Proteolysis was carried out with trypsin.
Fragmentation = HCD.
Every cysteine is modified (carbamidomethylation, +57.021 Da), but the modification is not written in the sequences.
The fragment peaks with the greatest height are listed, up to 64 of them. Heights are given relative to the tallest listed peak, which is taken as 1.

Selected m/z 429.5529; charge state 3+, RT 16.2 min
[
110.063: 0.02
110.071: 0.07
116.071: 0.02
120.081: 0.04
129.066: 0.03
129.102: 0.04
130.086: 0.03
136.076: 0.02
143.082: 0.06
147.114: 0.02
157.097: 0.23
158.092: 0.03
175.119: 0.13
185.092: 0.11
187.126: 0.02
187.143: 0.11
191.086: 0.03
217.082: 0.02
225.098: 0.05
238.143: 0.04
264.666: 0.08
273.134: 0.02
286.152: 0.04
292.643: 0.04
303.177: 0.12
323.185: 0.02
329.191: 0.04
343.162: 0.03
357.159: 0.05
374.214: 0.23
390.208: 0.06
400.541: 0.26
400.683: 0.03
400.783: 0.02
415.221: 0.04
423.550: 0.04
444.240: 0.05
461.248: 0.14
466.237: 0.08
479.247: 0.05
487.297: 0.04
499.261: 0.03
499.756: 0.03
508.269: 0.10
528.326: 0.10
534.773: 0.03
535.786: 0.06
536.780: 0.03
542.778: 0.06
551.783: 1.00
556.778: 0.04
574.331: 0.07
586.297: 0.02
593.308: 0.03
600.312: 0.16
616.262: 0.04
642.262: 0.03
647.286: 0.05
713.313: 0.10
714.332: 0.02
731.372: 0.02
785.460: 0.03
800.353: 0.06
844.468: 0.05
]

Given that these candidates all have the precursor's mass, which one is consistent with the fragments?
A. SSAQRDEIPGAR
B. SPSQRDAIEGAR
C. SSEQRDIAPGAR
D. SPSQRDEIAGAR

D fits best. Matched b and y ions by option: 4 for A, 9 for B, 4 for C and 13 for D.

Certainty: near certain, 99%
What each peak is:
| m/z | ion |
|---|---|
| 129.066 | int. AG |
| 157.097 | a2 |
| 158.092 | y1-NH3 |
| 175.119 | y1 |
| 185.092 | b2 |
| 286.152 | y3-NH3 |
| 303.177 | y3 |
| 374.214 | y4 |
| 400.541 | y11^3 |
| 400.683 | b7^2 |
| 423.550 | precursor-H2O^3 |
| 444.240 | y8^2 |
| 487.297 | y5 |
| 499.261 | y9-H2O^2 |
| 499.756 | y9-NH3^2 |
| 508.269 | y9^2 |
| 542.778 | y10-H2O^2 |
| 551.783 | y10^2 |
| 556.778 | b11^2 |
| 600.312 | y11^2 |
| 714.332 | y7-NH3 |
| 731.372 | y7 |
| 800.353 | b7 |